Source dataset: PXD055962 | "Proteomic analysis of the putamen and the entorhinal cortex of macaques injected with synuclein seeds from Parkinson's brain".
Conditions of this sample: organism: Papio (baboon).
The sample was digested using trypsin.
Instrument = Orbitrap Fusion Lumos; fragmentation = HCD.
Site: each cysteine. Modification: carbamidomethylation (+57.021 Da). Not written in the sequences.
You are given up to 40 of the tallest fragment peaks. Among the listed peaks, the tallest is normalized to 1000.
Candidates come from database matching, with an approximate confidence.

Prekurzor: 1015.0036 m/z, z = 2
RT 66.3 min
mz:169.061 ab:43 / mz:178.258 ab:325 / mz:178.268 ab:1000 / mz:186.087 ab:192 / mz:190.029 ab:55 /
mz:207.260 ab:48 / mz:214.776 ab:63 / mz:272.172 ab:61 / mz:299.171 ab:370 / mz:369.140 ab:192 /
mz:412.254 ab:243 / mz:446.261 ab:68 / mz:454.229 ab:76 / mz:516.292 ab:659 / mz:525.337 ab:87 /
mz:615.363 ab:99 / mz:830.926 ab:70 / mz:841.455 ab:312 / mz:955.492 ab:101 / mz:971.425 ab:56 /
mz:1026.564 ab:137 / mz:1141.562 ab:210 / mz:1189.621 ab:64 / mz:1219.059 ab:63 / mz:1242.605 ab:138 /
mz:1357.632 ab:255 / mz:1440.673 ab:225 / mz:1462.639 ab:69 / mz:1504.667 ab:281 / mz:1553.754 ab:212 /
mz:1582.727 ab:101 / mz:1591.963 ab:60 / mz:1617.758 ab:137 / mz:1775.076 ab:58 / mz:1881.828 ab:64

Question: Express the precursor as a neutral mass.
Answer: Subtract 1.00728 from the m/z and multiply the result by 2: 2027.993 Da.

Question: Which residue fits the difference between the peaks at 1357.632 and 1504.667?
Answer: The gap amounts to 147.035; the matching residue is methionine (M) with oxidation at residue mass 147.035.

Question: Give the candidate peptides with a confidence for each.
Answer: ANILIM(ox)DTGENPEVPFPR
Confidence: high, 99%

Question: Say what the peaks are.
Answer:
272.172 y2 +PR
516.292 y4 +PF
615.363 y5 +V
841.455 y7 +PE
955.492 y8 +N
1141.562 y10 +GE
1242.605 y11 +T
1357.632 y12 +D
1504.667 y13 +M(ox)
1617.758 y14 +I
186.087 b2 +AN
299.171 b3 +I
412.254 b4 +L
525.337 b5 +I
1440.673 y13-CH4SO
1553.754 y14-CH4SO
169.061 b2-NH3

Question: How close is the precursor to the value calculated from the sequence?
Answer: Theoretical m/z = 1015.0066, thus error = -2.9 ppm.

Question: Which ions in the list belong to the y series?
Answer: y2, y4, y5, y7, y8, y10, y11, y12, y13 and y14.